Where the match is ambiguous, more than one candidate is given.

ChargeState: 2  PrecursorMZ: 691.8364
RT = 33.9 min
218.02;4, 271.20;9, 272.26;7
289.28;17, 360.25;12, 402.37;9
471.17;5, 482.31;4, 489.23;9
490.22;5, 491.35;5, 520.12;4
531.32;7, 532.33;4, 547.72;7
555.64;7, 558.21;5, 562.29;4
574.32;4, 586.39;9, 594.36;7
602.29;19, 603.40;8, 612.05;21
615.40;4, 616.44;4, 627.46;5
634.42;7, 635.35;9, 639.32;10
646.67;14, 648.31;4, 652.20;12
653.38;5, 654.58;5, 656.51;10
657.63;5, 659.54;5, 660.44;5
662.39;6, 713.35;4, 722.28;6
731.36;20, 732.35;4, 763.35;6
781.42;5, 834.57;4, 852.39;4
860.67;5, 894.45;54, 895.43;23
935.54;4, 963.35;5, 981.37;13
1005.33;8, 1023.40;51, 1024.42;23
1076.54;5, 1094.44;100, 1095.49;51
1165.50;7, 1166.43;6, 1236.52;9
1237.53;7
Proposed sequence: C[+57.0215]KAEYEAELAAK
Confidence: high
Next best: -
Molecular formula: C59H95N15O21S | Calculated monoisotopic mass: 1381.6548 Da | Intensity explained: 67% | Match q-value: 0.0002 | Precursor neutral mass: 1381.658 Da
Matched peaks:
* 218.02 = y2
* 402.37 = y4
* 531.32 = y5
* 602.29 = y6
* 731.36 = y7
* 894.45 = y8
* 1023.40 = y9
* 612.05 = y11²⁺
* 360.25 = b3
* 489.23 = b4
* 652.20 = b5
* 781.42 = b6
* 852.39 = b7
* 981.37 = b8
* 1165.50 = b10
* 1236.52 = b11
* 713.35 = y7-H2O
* 471.17 = b4-H2O
* 635.35 = b5-NH3
* 763.35 = b6-H2O
* 963.35 = b8-H2O
* 271.20 = y3-H2O or b2-H2O
* 289.28 = y3 or b2
* 1094.44 = y10 or b9
* 603.40 = y6+i
* 653.38 = b5+i
* 732.35 = y7+i
* 895.43 = y8+i
* 1024.42 = y9+i
* 1166.43 = b10+i
* 1237.53 = b11+i

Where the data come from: Organism: Drosophila melanogaster. Recorded for this sample: material: whole larvae; genotype: act-Gal4, Gal80ts > UAS-Ihog-RFP; treatment: RFP-Trap pull-down of Ihog-RFP; time: 18 h transgene expression; extract: RFP-Trap immunoprecipitate. Protease used: trypsin. Acquisition: CID on LTQ Orbitrap Velos. The fragment scans are low resolution (about ±0.5 m/z).